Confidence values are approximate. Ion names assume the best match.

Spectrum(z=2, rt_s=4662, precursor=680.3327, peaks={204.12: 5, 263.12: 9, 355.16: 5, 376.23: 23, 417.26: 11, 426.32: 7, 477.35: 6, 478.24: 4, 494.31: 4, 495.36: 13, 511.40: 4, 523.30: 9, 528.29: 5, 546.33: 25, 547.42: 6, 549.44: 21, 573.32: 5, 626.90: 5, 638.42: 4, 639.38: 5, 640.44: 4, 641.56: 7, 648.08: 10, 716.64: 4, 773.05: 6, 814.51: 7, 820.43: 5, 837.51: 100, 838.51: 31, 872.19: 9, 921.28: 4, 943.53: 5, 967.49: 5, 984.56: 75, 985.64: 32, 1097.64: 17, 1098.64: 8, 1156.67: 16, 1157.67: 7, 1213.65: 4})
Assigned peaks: 204.12 = y2, 417.26 = y4, 546.33 = y5, 837.51 = y7, 984.56 = y8, 1097.64 = y9, 549.44 = y9^2+, 263.12 = b2, 376.23 = b3, 523.30 = b4, 814.51 = b6, 943.53 = b7, 1156.67 = b9, 1213.65 = b10, 528.29 = y5-H2O, 820.43 = y7-NH3, 967.49 = y8-NH3, 495.36 = a4, 547.42 = y5 iso1, 838.51 = y7 iso1, 985.64 = y8 iso1, 1098.64 = y9 iso1, 1157.67 = b9 iso1
Putative peptide: FDIFYQENVGK
Probability: 0.99
Modifications: none
Elemental formula: C64H90N14O19
Calculated mass: 1358.6507 Da
Mass error: +0.1 ppm
Taxon: Mesomycoplasma hyopneumoniae
Measured neutral mass: 1358.651 Da

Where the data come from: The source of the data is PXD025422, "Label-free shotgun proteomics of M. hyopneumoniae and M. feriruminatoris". Species in the dataset: Mesomycoplasma hyopneumoniae 232 and Mycoplasma feriruminatoris. The sample: strain: 232; material: cells; medium: Hayflick medium without glucose with 0.5% sodium pyruvate; time: 48 h growth. Cleavage enzyme: trypsin. Instrument used: LTQ Orbitrap Velos. Fragmentation used: CID. Fragment m/z values are accurate only to about 0.5.